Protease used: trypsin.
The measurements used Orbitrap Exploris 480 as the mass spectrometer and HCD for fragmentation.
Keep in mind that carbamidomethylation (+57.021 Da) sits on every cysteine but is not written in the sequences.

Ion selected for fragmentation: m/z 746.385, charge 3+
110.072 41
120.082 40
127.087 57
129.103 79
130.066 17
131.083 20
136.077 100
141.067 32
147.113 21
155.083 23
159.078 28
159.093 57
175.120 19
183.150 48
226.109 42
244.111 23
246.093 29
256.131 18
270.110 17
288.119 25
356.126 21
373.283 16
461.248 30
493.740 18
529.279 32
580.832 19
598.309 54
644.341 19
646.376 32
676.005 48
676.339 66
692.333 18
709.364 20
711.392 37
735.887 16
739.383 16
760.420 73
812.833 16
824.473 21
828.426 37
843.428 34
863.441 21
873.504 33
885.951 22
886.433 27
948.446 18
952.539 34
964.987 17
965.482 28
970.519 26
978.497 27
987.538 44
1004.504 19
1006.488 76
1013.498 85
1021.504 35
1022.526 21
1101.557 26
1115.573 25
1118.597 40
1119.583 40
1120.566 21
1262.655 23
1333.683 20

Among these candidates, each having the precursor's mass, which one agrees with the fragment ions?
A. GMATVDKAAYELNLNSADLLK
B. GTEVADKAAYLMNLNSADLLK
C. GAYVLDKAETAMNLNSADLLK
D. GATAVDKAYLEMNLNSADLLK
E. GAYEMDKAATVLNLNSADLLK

GTEVADKAAYLMNLNSADLLK, choice B. b and y ions matched in the spectrum: 7 for A, 13 for B, 9 for C, 9 for D and 7 for E.

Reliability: 0.90
Interpreted peaks: 136.077 [Y immonium], 129.103 [y1-18], 1006.488 [b10], 760.420 [y7], 987.538 [y9], 1119.583 [b11], 1118.597 [y10], 843.428 [b9], 873.504 [y8], 646.376 [y6], 141.067 [b2-18], 159.078 [b2], 978.497 [a10], 970.519 [y9-17], 1101.557 [b11-18], 288.119 [b3], 147.113 [y1], 131.083 [a2], 270.110 [b3-18], 739.383 [b14(2+)], 373.283 [y3]